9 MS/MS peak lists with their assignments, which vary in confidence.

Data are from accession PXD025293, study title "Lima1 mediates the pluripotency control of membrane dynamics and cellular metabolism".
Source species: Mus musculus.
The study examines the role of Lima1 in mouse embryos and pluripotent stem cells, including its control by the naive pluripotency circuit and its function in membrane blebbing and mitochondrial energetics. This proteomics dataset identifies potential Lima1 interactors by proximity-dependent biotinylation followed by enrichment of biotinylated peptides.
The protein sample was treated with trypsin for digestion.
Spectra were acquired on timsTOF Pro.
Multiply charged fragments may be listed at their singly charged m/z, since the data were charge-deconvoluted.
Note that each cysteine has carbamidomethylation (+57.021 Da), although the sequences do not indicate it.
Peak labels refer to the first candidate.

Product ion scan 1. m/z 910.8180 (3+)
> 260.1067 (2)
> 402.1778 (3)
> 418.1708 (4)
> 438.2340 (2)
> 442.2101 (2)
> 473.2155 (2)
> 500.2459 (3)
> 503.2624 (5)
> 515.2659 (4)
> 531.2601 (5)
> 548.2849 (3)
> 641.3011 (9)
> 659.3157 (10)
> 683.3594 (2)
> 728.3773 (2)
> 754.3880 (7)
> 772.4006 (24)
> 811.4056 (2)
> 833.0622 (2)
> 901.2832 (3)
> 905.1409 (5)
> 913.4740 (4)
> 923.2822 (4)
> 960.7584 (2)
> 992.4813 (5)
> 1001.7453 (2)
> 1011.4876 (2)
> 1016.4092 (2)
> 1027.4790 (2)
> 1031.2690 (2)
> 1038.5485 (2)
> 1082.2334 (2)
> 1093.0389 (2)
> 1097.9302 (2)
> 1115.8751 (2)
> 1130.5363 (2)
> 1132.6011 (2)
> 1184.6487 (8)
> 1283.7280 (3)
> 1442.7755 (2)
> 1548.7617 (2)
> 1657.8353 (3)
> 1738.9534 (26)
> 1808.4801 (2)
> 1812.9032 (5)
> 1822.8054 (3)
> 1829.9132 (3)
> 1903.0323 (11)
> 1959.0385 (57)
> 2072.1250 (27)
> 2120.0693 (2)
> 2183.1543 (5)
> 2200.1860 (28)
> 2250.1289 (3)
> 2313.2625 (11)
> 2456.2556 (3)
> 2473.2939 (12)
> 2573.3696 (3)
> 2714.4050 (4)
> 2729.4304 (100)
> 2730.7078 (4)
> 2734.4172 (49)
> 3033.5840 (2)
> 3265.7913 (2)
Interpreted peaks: VC internal at 260.1067 | CLQ internal at 402.1778 | b4 at 418.1708 | a5 at 503.2624 | CLQI internal at 515.2659 | b5 at 531.2601 | b6-H2O at 641.3011 | b6 at 659.3157 | b7-H2O at 754.3880 | b7 at 772.4006 | b8-H2O at 811.4056 | parent-NH3 3+ at 905.1409 | b9 at 992.4813 | b20-H2O 2+ at 1038.5485 | y10 at 1184.6487 | y11 at 1283.7280 | y16 at 1738.9534 | y18 at 1959.0385 | y19 at 2072.1250 | y20-NH3 at 2183.1543 | y20 at 2200.1860 | y21 at 2313.2625 | y22-NH3 at 2456.2556 | y22 at 2473.2939
Peptide call: ASVCLQIGYPTVASVPHSIINGYKR, probability 90%
PTMs: only the fixed ones; Bond coverage: 8 of 24; From protein: Large ribosomal subunit protein uL10 (Rplp0, P14869); Location: 223-247; Protein's organism: Mus musculus; Measured neutral mass: 2729.432 Da; Termini: one end was not made by the enzyme; Residues whose order the peaks leave open: A1-V3, G8-Y9, P10-S14, P16-R25

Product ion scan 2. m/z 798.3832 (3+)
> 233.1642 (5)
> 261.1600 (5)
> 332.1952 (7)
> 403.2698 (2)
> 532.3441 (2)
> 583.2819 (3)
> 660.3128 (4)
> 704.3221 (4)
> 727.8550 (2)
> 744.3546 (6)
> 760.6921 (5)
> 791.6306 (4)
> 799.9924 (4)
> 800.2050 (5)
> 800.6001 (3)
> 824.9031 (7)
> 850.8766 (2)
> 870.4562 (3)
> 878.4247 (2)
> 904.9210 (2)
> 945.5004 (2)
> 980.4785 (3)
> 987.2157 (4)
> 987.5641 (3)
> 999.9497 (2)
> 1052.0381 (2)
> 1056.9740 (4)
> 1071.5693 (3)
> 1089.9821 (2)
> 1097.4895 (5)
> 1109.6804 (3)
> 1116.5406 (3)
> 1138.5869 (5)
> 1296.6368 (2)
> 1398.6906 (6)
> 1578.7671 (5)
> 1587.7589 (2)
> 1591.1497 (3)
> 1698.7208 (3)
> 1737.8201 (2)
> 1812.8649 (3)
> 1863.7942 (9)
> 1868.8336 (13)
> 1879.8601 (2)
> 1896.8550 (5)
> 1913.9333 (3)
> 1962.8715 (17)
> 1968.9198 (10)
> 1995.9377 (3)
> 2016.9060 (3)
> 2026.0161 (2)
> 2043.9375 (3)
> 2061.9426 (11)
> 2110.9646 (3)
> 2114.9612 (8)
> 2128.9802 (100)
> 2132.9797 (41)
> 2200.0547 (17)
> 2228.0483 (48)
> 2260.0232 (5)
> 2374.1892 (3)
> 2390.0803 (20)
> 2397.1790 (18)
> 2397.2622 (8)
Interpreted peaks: a2 at 233.1642 | b2 at 261.1600 | b3 at 332.1952 | b14 2+ at 727.8550 | y21 3+ at 760.6921 | b16 2+ at 824.9031 | y16 2+ at 850.8766 | y10 at 1097.4895 | b10 at 1138.5869 | b12 at 1296.6368 | y17 at 1863.7942 | y18 at 1962.8715 | b19-H2O at 1995.9377 | y19-H2O at 2043.9375 | y19 at 2061.9426 | b20-H2O at 2110.9646 | y20-H2O at 2114.9612 | b20 at 2128.9802 | y20 at 2132.9797 | a21 at 2200.0547 | b21 at 2228.0483
Peptide call: LFAVVYHHGNSATGGHYTTDVF, probability 99%
PTMs: none; Bond coverage: 12 of 21; From protein: Ubiquitin carboxyl-terminal hydrolase 10 (Usp10, P52479); Location: 728-749; Protein's organism: Mus musculus; Measured neutral mass: 2392.128 Da; Termini: one end was not made by the enzyme; Residues whose order the peaks leave open: H7-N10, S11-A12, T13-G14, G15-H16, Y17-D20

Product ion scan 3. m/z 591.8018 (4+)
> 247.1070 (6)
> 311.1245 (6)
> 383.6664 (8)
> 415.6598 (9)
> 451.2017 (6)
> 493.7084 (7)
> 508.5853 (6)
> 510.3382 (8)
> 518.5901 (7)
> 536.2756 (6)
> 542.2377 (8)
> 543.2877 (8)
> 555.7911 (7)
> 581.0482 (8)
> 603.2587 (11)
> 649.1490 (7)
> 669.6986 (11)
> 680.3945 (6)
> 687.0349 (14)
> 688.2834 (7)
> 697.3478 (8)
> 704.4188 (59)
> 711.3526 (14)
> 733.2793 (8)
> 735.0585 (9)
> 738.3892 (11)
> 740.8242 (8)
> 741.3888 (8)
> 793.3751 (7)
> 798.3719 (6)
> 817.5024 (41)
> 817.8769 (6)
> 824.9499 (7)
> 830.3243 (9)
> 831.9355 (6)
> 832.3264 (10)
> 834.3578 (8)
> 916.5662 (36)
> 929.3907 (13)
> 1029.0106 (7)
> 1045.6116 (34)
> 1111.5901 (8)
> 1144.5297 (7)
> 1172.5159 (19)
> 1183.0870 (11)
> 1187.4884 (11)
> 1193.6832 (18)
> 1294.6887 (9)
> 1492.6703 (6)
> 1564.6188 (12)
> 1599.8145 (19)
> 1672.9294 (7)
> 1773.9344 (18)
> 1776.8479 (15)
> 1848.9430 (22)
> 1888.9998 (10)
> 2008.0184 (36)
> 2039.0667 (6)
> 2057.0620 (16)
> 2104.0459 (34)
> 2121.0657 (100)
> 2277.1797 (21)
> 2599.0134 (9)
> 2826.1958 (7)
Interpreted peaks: y4 at 510.3382 | y19 4+ at 555.7911 | y6 at 704.4188 | y7 at 817.5024 | y8 at 916.5662 | y9 at 1045.6116 | b11 at 1172.5159 | y15 at 1848.9430 | y18-CH4SO at 2057.0620 | y18-NH3 at 2104.0459 | y18 at 2121.0657
Peptide call: SGVNGTHICM(+15.99)VFEVLGHHLLK, probability 85%
PTMs: oxidation on M10; Bond coverage: 9 of 20; From protein: SRSF protein kinase 1 (Srpk1, O70551); Location: 154-174; Protein's organism: Mus musculus; Measured neutral mass: 2363.178 Da; Termini: one end was not made by the enzyme; Residues whose order the peaks leave open: S1-G2, N4-T6, H7-V11, G16-H17, H18-K21

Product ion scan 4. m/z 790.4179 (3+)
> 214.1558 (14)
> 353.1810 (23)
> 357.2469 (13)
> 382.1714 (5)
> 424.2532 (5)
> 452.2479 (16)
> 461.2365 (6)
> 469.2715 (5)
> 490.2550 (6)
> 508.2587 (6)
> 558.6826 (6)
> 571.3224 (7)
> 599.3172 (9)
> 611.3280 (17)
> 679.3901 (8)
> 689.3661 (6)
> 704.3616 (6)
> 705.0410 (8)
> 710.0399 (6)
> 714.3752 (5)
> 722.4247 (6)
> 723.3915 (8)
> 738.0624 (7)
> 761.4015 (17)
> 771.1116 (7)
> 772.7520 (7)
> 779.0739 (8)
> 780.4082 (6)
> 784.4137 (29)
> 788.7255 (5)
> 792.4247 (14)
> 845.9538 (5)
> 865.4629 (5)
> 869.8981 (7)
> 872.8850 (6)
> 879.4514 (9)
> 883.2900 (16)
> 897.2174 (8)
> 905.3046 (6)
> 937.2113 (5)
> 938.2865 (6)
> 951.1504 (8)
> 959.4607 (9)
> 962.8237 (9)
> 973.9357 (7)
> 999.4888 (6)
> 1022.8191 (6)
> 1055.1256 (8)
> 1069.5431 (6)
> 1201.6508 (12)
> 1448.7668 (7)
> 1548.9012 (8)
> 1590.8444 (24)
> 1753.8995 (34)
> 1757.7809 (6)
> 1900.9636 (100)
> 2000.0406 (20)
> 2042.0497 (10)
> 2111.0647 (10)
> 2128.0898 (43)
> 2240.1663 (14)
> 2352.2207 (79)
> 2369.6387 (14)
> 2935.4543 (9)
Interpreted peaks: a2 at 214.1558 | b3-NH3 at 353.1810 | y3 at 357.2469 | b4-NH3 at 452.2479 | b4 at 469.2715 | y8 2+ at 490.2550 | b5-NH3 at 599.3172 | y6 at 679.3901 | y18 3+ at 710.0399 | b6-H2O at 761.4015 | parent-H2O 3+ at 784.4137 | y12 at 1448.7668 | y14 at 1590.8444 | y15 at 1753.8995 | y16 at 1900.9636 | y17 at 2000.0406 | y18-NH3 at 2111.0647 | y18 at 2128.0898
Peptide call: QLQVFYAALDQIYHGQHPLK, probability 90%
PTMs: none; Bond coverage: 9 of 19; From protein: Mitochondrial intermediate peptidase (Mipep, A6H611); Location: 572-591; Protein's organism: Mus musculus; Measured neutral mass: 2368.232 Da; Termini: one end was not made by the enzyme; Residues whose order the peaks leave open: Q1-L2, L9-I12, Y13-H14, G15-H17, P18-K20

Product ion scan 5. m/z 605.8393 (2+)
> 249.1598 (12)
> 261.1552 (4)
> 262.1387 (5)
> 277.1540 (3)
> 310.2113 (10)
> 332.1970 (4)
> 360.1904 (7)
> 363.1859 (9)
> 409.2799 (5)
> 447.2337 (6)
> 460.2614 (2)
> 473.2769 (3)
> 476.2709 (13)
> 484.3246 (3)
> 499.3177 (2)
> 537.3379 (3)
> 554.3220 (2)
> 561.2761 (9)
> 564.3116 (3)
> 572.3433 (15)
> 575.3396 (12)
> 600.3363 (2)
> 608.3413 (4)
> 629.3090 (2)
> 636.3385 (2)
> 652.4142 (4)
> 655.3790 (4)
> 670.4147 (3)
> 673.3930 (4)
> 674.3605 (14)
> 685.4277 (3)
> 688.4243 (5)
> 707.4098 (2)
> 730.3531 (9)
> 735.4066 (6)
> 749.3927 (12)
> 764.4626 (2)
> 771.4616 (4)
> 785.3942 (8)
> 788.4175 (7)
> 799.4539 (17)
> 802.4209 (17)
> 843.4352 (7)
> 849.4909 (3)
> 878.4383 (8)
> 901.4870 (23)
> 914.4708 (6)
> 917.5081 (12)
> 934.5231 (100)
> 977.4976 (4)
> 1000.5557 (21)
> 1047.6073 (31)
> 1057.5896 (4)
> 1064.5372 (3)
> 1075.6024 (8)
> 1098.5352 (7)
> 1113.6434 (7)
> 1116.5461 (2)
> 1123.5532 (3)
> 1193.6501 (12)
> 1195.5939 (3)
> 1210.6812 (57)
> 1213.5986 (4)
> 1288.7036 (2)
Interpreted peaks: a2 at 249.1598 | y2 at 262.1387 | b2 at 277.1540 | LYT(-18.01) internal at 360.1904 | y3 at 363.1859 | T(-18.01)LVI internal at 409.2799 | LYT(-18.01)L internal at 473.2769 | y4 at 476.2709 | y5 at 575.3396 | a5 at 608.3413 | b5 at 636.3385 | y6-H2O at 670.4147 | y6 at 688.4243 | a6 at 707.4098 | b6 at 735.4066 | y7 at 771.4616 | y8 at 934.5231 | y9 at 1047.6073
Peptide call: YLYT(-18.01)LVITDK, probability 90%
PTMs: dehydration on T4; Bond coverage: 8 of 9; From protein: Large ribosomal subunit protein eL38 (Rpl38, Q9JJI8); Location: 41-50; Protein's organism: Mus musculus; Measured neutral mass: 1209.664 Da; Residues whose order the peaks leave open: D9-K10

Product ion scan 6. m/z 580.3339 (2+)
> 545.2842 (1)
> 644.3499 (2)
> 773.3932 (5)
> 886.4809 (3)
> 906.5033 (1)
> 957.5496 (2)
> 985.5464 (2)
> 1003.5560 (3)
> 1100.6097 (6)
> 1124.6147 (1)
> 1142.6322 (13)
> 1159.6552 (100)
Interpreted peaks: b4 at 545.2842 | b5 at 644.3499 | b6 at 773.3932 | b7 at 886.4809 | y7 at 906.5033 | a8 at 957.5496 | b8 at 985.5464 | y8 at 1003.5560 | parent at 1159.6552
Peptide call: RPYQVELVR, probability 90%
PTMs: none; Bond coverage: 7 of 8; From protein: Elongator complex protein 3 (Elp3, Q9CZX0); Location: 416-424; Protein's organism: Mus musculus; Measured neutral mass: 1158.653 Da; Termini: one end was not made by the enzyme; Residues whose order the peaks leave open: Y3-Q4

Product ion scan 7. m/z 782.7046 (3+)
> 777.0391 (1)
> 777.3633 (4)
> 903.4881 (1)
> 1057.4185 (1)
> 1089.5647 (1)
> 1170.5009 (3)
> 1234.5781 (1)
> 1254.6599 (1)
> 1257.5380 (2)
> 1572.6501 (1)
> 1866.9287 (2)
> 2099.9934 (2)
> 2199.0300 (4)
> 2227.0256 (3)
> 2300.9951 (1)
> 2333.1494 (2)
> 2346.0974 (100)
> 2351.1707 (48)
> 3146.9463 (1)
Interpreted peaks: none
Peptide call: unknown
Measured neutral mass: 2345.092 Da

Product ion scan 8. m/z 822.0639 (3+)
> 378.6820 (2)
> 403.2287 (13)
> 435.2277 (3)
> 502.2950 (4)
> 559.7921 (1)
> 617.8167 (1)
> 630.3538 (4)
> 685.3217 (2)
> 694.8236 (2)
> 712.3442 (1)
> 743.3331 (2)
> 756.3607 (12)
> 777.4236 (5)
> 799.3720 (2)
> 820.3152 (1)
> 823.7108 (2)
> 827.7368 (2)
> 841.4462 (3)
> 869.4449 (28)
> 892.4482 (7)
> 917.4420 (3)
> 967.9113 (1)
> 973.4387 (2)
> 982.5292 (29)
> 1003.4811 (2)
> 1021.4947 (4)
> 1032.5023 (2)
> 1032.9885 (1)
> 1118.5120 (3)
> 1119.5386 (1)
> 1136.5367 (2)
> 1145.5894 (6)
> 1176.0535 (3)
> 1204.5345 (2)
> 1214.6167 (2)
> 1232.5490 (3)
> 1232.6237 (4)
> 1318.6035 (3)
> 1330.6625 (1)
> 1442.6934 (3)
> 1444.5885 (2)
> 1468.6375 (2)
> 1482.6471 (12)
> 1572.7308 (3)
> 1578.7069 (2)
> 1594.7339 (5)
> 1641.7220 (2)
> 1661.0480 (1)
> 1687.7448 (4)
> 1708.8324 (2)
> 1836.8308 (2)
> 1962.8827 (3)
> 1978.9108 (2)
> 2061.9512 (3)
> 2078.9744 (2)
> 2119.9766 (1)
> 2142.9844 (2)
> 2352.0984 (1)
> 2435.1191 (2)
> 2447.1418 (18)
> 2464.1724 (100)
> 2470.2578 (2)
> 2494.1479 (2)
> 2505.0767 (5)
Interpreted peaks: b7 2+ at 378.6820 | y4 at 403.2287 | b8 2+ at 435.2277 | y5 at 502.2950 | y6 at 630.3538 | b6 at 685.3217 | b7 at 756.3607 | y7 at 777.4236 | a8 at 841.4462 | b8 at 869.4449 | y8 at 892.4482 | b17-NH3 2+ at 973.4387 | b9 at 982.5292 | y9-H2O at 1003.4811 | y9 at 1021.4947 | y10 at 1118.5120 | b10 at 1145.5894 | b11-H2O at 1214.6167 | y11 at 1232.5490 | b11 at 1232.6237 | y13 at 1482.6471 | b14 at 1572.7308 | y14-NH3 at 1578.7069 | b15 at 1687.7448 | y15 at 1708.8324 | b17 at 1962.8827 | b18 at 2061.9512 | y19 at 2119.9766 | parent at 2464.1724
Peptide call: TSRPENAIIYSNN(-17.03)EDFQVGQAK, probability 55%; TSRPENAIIYSN(-17.03)NEDFQVGQAK, probability 20%
Measured neutral mass: 2463.170 Da

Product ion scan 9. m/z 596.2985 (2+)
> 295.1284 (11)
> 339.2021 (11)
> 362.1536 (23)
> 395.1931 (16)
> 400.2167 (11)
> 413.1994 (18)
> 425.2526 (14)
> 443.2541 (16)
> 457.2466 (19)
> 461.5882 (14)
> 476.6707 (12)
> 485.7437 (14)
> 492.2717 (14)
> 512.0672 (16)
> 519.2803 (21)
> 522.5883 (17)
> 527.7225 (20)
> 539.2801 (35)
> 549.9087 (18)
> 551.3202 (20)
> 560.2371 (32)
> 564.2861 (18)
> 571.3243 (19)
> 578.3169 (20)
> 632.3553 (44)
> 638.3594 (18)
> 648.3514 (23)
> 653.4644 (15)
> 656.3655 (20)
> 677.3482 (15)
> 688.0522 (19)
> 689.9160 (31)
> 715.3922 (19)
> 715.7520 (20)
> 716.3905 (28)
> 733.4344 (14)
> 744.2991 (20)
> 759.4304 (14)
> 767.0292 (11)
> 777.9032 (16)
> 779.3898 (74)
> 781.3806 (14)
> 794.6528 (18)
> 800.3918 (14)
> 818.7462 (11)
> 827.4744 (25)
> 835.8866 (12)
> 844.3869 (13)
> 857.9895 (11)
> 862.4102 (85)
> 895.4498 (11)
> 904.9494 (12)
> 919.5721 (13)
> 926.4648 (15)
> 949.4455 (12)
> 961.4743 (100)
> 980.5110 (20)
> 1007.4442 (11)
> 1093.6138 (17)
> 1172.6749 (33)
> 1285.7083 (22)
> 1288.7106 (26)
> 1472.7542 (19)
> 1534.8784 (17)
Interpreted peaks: b4-H2O at 395.1931 | b4 at 413.1994 | b5 at 560.2371 | y6 at 632.3553 | y7-CH4SO at 715.3922 | y7 at 779.3898
Peptide call: DPSIM(+15.99)GGMIVR, probability 35%
Measured neutral mass: 1190.582 Da